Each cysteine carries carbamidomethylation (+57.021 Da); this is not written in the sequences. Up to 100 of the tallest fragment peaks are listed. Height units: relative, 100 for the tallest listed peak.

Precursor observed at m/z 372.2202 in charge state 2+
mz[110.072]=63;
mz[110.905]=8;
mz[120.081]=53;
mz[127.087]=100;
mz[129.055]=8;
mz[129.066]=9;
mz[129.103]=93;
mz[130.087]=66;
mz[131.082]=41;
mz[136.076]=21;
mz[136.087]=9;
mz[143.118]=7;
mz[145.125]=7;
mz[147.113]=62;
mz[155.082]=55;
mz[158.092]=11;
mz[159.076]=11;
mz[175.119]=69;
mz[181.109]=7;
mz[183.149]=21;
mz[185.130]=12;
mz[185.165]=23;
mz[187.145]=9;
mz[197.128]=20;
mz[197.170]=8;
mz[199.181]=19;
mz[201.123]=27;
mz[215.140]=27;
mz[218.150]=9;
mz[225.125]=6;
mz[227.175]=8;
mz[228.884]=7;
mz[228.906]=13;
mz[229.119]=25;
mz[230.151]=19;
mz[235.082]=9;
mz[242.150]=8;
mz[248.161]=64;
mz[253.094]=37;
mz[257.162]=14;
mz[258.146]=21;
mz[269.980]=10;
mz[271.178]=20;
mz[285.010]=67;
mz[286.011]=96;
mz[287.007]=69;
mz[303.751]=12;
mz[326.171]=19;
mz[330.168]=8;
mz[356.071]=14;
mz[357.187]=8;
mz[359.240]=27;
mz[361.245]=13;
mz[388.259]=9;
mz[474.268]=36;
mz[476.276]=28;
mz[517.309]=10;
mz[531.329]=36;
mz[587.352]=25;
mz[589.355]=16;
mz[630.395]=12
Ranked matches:
1) GPLDITK	confident
Modifications: none | Elemental formula: C33H58N8O11 | Precursor error: +4.5 ppm | Intensity explained: 33% | Protein's organism: Drosophila melanogaster | Neutral mass: 742.426 Da | Stretches of unproven order: G1-P2
Interpreted peaks: a_2 = 127.09, y_1-H2O = 129.10, y_1-NH3 = 130.09, y_1 = 147.11, b_2 = 155.08, y_2-H2O = 230.15, y_2 = 248.16, internal PLD = 326.17, internal DIT = 330.17, y_3 = 361.25, y_4 = 476.28, y_5 = 589.36

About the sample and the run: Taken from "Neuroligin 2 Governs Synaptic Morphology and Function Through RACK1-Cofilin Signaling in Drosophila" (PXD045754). In terms of species, the sample is from Drosophila melanogaster. The study asks how Drosophila Neuroligin 2 (DNlg2) controls F-actin assembly at the neuromuscular junction. Mass spectrometry was used to find DNlg2-interacting proteins. One experiment used GFP-Trap pull-down of EGFP-tagged DNlg2 against a GFP-only control. The other used GST pull-downs of the extracellular and intracellular DNlg2 fragments incubated with adult fly head lysate. Sample conditions: extract: affinity pull-down. Protease: trypsin. The mass spectrometer used was Q Exactive, with HCD as the fragmentation method.